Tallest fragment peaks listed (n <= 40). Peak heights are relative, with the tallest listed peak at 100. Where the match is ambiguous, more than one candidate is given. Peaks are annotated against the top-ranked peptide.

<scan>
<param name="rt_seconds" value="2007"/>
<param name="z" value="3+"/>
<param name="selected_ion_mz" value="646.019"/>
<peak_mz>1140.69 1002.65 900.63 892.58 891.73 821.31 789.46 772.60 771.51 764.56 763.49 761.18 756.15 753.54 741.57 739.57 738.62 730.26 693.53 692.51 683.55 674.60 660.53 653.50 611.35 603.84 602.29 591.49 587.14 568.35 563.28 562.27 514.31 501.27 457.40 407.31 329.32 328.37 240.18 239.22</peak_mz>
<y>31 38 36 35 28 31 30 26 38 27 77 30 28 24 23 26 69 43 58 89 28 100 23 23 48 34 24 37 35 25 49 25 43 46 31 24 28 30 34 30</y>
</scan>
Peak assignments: 407.31 -> y3 +FLK; 591.49 -> y5 +IA; 692.51 -> y6 +T; 763.49 -> y7 +A; 891.73 -> y8 +Q; 674.60 -> y12^2; 738.62 -> y13^2 +K; 660.53 -> b6; 789.46 -> b7 +E; 587.14 -> b10^2 +KQQ; 730.26 -> b13^2 +ATI; 771.51 -> b7-H2O; 764.56 -> y7+i
Top candidate: ETTEKAEKQQATIAFLK - 99%
Modifications: none | Formula: C85H142N22O29 | Calculated monoisotopic mass: 1935.0313 Da | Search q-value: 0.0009 | Source protein: Leucine zipper protein 2 (LUZP2, A0A8D0WZU1) | Position in protein: 100-116 | Protein's organism: Sus scrofa | Neutral mass: 1935.035 Da

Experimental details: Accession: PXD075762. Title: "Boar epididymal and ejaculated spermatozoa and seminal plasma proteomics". Sample source (organism): Sus scrofa domesticus. enzyme=trypsin. The mass spectrometer used was LTQ Orbitrap Velos, with CID as the fragmentation method. Fragments were measured at unit resolution, so match them within 0.5 m/z.